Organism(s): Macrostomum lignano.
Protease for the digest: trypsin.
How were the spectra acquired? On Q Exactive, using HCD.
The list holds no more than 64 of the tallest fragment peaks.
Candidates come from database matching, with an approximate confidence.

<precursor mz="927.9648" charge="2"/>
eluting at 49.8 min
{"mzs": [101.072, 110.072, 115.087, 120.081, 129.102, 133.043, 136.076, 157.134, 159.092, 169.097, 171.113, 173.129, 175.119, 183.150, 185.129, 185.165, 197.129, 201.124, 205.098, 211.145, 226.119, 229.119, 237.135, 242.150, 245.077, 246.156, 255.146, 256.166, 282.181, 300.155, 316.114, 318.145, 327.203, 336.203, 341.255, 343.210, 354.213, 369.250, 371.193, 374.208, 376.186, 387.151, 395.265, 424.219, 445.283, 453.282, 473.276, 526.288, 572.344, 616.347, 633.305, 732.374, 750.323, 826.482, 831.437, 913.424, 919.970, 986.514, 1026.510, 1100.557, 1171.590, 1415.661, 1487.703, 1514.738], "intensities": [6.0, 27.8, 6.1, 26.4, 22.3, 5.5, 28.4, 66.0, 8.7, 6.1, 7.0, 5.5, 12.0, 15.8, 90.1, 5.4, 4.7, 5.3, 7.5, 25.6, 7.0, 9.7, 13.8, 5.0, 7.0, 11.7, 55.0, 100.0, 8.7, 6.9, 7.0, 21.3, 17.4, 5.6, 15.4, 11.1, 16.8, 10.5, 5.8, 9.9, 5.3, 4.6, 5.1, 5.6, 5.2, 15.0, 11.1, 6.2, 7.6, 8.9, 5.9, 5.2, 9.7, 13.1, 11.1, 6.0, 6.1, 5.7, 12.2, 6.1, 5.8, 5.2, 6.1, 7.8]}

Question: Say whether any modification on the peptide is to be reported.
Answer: Modified: yes (carbamidomethylation on C10).

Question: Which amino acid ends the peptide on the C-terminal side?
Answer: V (valine).

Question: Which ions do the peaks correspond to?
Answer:
255.146 y2 +HV
354.213 y3 +V
453.282 y4 +V
616.347 y5 +Y
826.482 y7 +PL
986.514 y8 +C[Carbamidomethyl]
1100.557 y9 +N
1171.590 y10 +A
1415.661 y12 +DE
185.129 b2 +AL
256.166 b3 +A
369.250 b4 +I
237.135 y2-H2O
336.203 y3-H2O
157.134 a2
341.255 a4
183.150 PL-CO internal
211.145 PL internal
245.077 DE internal
300.155 IAD internal
316.114 ADE internal
371.193 AIAD internal
374.208 PLY internal
387.151 ADEA internal
473.276 PLYV internal
572.344 PLYVV internal
110.072 immonium H
133.043 immonium C(cam)
136.076 immonium Y

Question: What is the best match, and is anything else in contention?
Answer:
  ALAIADEANC[Carbamidomethyl]PLYVVHV - 90%

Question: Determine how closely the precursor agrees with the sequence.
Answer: Error -10.5 ppm vs. calculated m/z 927.9746.

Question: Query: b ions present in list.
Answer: b2, b3 and b4.